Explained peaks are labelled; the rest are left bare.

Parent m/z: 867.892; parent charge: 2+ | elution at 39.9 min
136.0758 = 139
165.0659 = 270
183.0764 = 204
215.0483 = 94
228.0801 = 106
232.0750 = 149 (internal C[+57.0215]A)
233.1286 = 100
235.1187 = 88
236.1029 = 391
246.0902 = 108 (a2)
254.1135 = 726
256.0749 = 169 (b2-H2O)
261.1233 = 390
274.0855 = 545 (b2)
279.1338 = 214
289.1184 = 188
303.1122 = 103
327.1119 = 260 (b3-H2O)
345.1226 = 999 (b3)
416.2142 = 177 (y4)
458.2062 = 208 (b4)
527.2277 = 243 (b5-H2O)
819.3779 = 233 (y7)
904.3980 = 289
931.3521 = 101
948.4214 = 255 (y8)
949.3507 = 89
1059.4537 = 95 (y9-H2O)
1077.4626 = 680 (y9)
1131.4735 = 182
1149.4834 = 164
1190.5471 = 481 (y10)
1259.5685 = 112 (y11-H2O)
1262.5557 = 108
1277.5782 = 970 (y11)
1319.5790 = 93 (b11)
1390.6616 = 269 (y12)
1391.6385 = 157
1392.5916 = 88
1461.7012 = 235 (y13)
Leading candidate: [+42.0106]-AC[+57.0215]ALSIEESC[+57.0215]RPGDK (0.99)
Bonds covered: 8 of 14; Source protein: Succinate dehydrogenase [ubiquinone] flavoprotein subunit, mitochondrial (SDHA, P31040); Neutral mass: 1733.769 Da

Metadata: This one is from Homo sapiens. Conditions of this sample: clinical group: histologically normal; time: adult; material: heart; extract: SDS-PAGE gel protein fractionation; method: gel fractionation, LTQ Orbitrap Elite; fraction: 11. The proteins were cleaved with trypsin. Frag. method: HCD.